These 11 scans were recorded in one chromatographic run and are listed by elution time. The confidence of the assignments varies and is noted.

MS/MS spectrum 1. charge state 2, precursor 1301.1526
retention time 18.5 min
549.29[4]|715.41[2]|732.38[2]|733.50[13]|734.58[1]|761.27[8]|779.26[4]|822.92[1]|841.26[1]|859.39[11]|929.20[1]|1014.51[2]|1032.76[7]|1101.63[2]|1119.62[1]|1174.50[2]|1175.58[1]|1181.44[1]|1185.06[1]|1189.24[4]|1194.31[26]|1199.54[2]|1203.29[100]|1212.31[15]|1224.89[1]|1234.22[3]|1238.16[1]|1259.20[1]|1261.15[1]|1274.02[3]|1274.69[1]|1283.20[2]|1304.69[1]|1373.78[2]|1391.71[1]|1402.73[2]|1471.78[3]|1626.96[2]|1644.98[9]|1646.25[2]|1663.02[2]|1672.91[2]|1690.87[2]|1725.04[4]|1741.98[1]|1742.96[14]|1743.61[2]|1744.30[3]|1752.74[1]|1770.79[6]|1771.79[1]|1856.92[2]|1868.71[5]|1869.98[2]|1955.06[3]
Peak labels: y2 +K[TMT6plex]K[TMT6plex] at 733.50 | y5 +PSD at 1032.76 | y9 at 1742.96 | y11 +PD at 1955.06 | b5 at 859.39 | b8 +GK[TMT6plex]E at 1402.73 | b12 at 1868.71 | y6-H3PO4 at 1101.63 | y9-H3PO4 at 1644.98 | y9-H2O at 1725.04 | y11-H3PO4 at 1856.92 | b3-H3PO4 at 549.29 | b5-H3PO4 at 761.27 | b8-H3PO4 at 1304.69 | b9-H3PO4 at 1471.78 | b12-H3PO4 at 1770.79 | y2 iso1 at 734.58 | b12-H3PO4 iso1 at 1771.79
Best hit: [TMT6plex]-SYS[Phospho]PDGK[TMT6plex]ES[Phospho]PSDK[TMT6plex]K[TMT6plex]
ID confidence: likely
Other candidates: [TMT6plex]-S[Phospho]YSPDGK[TMT6plex]ES[Phospho]PSDK[TMT6plex]K[TMT6plex], unlikely; [TMT6plex]-SYS[Phospho]PDGK[TMT6plex]ESPS[Phospho]DK[TMT6plex]K[TMT6plex], unlikely

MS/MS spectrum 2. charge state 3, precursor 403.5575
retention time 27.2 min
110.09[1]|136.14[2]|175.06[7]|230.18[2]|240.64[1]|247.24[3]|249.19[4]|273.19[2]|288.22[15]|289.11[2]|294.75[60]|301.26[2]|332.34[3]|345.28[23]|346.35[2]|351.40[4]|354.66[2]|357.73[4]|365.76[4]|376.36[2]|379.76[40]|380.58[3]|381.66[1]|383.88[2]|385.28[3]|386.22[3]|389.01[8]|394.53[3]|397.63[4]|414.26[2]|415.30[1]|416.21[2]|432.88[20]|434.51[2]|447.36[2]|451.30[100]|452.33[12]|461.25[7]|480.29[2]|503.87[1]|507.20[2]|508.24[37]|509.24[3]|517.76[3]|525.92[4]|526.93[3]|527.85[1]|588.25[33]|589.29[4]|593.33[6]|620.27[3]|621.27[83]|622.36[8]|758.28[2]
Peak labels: y1 +R at 175.06 | y2 +I at 288.22 | y3 +Y at 451.30 | y4 +H at 588.25 | y4^2 at 294.75 | y5^2 +L at 351.40 | y6^2 +Y at 432.88 | b1 +[TMT6plex]-D at 345.28 | b2 +Y at 508.24 | b3 +L at 621.27 | b4^2 +H at 379.76 | b5^2 +Y at 461.25 | b6^2 +I at 517.76 | a2 at 480.29 | a3 at 593.33 | immonium H at 110.09 | immonium Y at 136.14 | y3 iso1 at 452.33 | b2 iso1 at 509.24 | y4 iso1 at 589.29 | b3 iso1 at 622.36
Best hit: [TMT6plex]-DYLHYIR
ID confidence: confident

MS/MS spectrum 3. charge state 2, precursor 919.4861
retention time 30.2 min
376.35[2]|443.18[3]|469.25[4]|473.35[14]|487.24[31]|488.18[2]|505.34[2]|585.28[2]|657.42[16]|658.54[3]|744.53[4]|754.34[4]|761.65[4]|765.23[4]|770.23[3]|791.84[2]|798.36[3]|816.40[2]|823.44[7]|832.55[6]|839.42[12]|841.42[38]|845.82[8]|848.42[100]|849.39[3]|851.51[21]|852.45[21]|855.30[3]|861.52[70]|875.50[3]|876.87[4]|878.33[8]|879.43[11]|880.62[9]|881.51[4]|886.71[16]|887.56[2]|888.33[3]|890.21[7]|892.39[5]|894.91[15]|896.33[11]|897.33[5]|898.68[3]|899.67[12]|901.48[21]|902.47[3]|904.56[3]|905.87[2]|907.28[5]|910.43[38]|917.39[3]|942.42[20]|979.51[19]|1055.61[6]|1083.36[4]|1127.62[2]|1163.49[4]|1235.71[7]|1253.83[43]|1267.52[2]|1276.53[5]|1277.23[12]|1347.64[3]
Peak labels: y1 +K[TMT6plex] at 376.35 | y2 +P at 473.35 | y4 +PS at 657.42 | y5 +S at 744.53 | y6 +P at 841.42 | y7 +T at 942.42 | y8 +L at 1055.61 | y10 +PT at 1253.83 | b3 +[TMT6plex]-STS[Phospho] at 585.28 | b6 +PTL at 896.33 | y6-H2O at 823.44 | y10-H2O at 1235.71 | b3-H3PO4 at 487.24 | b5-H2O at 765.23 | b6-H3PO4 at 798.36 | b6-H2O at 878.33 | b7-H3PO4 at 899.67 | b7-H2O at 979.51 | b9-H3PO4 at 1083.36 | b9-H2O at 1163.49 | b11-H3PO4 at 1267.52 | b11-H2O at 1347.64 | precursor-H2O^2 at 910.43 | b3-H3PO4 iso1 at 488.18 | y4 iso1 at 658.54 | b6 iso1 at 897.33
Best hit: [TMT6plex]-STS[Phospho]PTLTPSPSPK[TMT6plex]
ID confidence: likely
Other candidates: [TMT6plex]-S[Phospho]TSPTLTPSPSPK[TMT6plex], unlikely; [TMT6plex]-ST[Phospho]SPTLTPSPSPK[TMT6plex], unlikely

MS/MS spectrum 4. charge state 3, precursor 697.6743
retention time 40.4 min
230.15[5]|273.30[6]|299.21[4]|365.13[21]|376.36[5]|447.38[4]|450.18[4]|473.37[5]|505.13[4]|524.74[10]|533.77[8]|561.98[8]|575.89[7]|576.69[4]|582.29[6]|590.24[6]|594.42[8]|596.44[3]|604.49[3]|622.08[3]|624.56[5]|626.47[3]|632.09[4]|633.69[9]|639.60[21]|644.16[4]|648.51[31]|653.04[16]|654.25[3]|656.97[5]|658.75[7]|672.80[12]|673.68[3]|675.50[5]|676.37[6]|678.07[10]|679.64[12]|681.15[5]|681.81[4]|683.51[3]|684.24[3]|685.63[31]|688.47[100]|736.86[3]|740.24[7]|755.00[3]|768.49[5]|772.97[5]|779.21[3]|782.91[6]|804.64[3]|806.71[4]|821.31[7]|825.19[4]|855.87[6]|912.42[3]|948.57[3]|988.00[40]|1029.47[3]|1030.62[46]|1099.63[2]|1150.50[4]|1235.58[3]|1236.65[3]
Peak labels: y4 at 450.18 | y6 +GS at 594.42 | y10 at 912.42 | y17^2 at 804.64 | b10^2 at 633.69 | b4-H3PO4 at 582.29
Best hit: [TMT6plex]-SS[Phospho]PVVSTVLSGSSGSSSTR
ID confidence: possible
Other candidates: [TMT6plex]-S[Phospho]SPVVSTVLSGSSGSSSTR, unlikely; [TMT6plex]-SSPVVST[Phospho]VLSGSSGSSSTR, unlikely; [TMT6plex]-SSPVVS[Phospho]TVLSGSSGSSSTR, unlikely

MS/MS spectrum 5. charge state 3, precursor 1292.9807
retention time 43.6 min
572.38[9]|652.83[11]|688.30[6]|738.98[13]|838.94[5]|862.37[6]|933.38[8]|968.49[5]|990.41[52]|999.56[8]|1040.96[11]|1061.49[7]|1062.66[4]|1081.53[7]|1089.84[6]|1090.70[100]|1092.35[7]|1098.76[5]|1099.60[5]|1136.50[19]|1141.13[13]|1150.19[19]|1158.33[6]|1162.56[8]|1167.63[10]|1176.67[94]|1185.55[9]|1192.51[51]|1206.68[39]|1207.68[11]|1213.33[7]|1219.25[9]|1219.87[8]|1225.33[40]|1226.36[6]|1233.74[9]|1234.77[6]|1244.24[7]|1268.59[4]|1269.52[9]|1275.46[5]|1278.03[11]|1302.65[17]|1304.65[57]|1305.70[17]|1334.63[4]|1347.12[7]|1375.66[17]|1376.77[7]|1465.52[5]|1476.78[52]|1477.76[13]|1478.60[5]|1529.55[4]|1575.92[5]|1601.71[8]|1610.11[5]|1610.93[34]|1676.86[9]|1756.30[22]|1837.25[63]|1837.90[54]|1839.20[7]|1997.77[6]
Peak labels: no ion series assigned
Best hit: no confident match

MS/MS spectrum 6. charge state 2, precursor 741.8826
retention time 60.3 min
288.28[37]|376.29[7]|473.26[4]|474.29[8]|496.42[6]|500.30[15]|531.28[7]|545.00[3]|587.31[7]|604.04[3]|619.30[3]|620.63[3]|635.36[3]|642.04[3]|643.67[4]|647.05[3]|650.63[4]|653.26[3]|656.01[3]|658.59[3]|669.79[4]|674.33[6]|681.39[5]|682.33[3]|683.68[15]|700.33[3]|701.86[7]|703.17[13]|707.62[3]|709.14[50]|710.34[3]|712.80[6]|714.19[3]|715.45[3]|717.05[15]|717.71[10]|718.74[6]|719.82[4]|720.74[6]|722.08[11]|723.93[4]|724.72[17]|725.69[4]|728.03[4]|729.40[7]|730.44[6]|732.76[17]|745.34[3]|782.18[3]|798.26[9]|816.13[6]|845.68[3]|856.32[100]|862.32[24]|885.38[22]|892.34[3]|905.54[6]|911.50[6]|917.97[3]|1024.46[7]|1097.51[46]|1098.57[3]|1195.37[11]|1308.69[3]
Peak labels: y2 +IR at 288.28 | y4 +PD at 500.30 | b2 +[TMT6plex]-ML at 474.29 | b3 +I at 587.31 | b4 +S at 674.33 | b5 +A at 745.34 | b9 at 1195.37 | b10 +I at 1308.69 | y8-H3PO4 at 798.26 | y9-H3PO4 at 911.50 | y10-H3PO4 at 1024.46 | b7-H3PO4 at 885.38 | b9-H3PO4 at 1097.51 | precursor-H2O^2 at 732.76 | b9-H3PO4 iso1 at 1098.57
Best hit: [TMT6plex]-MLISAAS[Phospho]PDIR
ID confidence: confident

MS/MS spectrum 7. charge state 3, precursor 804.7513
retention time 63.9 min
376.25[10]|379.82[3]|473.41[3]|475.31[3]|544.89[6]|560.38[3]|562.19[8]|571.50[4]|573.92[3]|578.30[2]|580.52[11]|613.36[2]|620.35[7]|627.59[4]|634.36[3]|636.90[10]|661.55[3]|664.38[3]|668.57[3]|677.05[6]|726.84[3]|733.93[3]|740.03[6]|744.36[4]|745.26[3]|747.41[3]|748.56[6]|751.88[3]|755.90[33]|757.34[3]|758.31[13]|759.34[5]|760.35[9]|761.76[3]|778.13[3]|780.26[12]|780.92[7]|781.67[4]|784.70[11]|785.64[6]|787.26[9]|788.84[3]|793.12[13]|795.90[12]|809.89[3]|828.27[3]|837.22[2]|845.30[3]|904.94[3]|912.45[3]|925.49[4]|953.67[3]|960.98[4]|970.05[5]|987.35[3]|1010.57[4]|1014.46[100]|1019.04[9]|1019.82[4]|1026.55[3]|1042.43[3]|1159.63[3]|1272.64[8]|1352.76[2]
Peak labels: y1 +K[TMT6plex] at 376.25 | y2 +V at 475.31 | y5 +PDA at 758.31 | y6 +S[Phospho] at 925.49 | y7 +T at 1026.55 | b9 at 1159.63 | b9^2 at 580.52 | b10 +I at 1272.64 | b10^2 at 636.90 | b12^2 +NT at 744.36 | b17^2 at 1019.04 | y8-H3PO4 at 1042.43 | y9-H3PO4^2 at 578.30 | y5 iso1 at 759.34
Best hit: [TMT6plex]-SNSLSEQLAINTS[Phospho]PDAVK[TMT6plex]
ID confidence: probable

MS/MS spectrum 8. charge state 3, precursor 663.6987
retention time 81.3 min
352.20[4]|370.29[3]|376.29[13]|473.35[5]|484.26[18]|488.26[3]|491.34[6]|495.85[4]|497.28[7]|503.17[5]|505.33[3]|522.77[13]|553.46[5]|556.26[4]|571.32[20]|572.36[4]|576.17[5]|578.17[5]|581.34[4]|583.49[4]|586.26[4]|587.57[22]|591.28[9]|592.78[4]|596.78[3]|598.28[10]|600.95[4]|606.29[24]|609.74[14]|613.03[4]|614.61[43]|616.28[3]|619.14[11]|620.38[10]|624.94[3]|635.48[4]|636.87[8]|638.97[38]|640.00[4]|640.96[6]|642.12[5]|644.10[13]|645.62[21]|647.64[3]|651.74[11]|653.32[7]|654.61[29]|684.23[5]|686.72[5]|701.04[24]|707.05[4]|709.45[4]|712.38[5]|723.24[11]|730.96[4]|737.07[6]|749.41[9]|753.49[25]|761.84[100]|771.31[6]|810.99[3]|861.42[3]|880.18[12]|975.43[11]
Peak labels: no ion series assigned
Best hit: unidentified

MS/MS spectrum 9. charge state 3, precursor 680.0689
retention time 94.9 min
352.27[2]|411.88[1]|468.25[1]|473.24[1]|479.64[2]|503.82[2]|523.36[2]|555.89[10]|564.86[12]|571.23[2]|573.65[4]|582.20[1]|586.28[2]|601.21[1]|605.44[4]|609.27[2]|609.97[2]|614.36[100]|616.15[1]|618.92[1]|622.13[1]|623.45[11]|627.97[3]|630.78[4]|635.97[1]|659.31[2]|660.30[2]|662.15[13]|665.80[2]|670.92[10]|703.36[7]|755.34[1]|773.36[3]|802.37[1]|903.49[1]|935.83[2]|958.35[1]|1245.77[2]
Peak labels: no ion series assigned
Best hit: no peptide assigned

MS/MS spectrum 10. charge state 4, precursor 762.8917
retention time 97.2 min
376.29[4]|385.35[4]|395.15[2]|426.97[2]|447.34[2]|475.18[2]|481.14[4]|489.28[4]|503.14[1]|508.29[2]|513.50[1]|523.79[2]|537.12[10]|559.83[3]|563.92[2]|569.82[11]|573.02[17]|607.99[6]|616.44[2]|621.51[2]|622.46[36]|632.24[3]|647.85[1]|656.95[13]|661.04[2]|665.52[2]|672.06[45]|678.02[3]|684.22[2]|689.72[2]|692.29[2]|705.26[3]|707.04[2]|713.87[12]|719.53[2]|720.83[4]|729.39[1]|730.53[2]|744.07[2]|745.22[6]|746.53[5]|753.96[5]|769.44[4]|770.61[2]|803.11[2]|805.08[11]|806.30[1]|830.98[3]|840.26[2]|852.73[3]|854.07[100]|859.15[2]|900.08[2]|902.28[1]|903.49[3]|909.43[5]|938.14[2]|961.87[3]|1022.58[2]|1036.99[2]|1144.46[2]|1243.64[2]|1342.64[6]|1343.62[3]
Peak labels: y1 +K[TMT6plex] at 376.29 | y5 at 769.44 | y5^2 at 385.35 | y10^2 at 656.95 | y14^2 at 854.07 | y15^2 +V at 903.49 | b8 at 1144.46 | b8^2 at 573.02 | b9^2 +V at 622.46 | b10 +V at 1342.64 | y10-H3PO4^2 at 607.99 | y12-H3PO4^2 at 720.83 | y4 or b10^2 at 672.06 | y5 iso1 at 770.61
Best hit: [TMT6plex]-TVS[Phospho]FSAIEVVPAPEPPPAT[Phospho]PPQAK[TMT6plex]
ID confidence: possible
Other candidates: [TMT6plex]-T[Phospho]VSFSAIEVVPAPEPPPAT[Phospho]PPQAK[TMT6plex], unlikely; [TMT6plex]-TVSFS[Phospho]AIEVVPAPEPPPAT[Phospho]PPQAK[TMT6plex], unlikely

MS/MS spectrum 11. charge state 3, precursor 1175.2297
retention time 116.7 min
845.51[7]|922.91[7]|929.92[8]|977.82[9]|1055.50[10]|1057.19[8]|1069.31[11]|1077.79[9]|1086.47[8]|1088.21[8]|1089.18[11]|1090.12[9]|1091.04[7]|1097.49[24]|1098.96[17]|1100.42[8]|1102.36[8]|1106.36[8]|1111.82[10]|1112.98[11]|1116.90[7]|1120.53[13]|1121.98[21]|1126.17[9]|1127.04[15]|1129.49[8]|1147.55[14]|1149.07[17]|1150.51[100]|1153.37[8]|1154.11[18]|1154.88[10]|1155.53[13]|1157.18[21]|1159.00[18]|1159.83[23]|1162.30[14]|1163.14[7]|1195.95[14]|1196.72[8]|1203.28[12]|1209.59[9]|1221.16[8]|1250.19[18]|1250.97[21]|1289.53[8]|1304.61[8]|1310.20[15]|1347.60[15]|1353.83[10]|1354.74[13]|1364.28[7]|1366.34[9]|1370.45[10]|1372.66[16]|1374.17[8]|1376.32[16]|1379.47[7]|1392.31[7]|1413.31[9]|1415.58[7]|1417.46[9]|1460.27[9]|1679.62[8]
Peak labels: no ion series assigned
Best hit: not identified

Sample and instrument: Source organism: Homo sapiens. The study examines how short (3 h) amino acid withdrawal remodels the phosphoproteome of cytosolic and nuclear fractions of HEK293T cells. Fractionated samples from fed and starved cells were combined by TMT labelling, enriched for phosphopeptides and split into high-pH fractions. The sample: strain: HEK293T; material: cells; extract: phosphopeptide enrichment (Fe-NTA); fraction: 6. The sample was digested using trypsin. Instrument: Orbitrap Fusion Lumos (fragmentation by CID). Expect fragment mass errors of up to 0.5 m/z.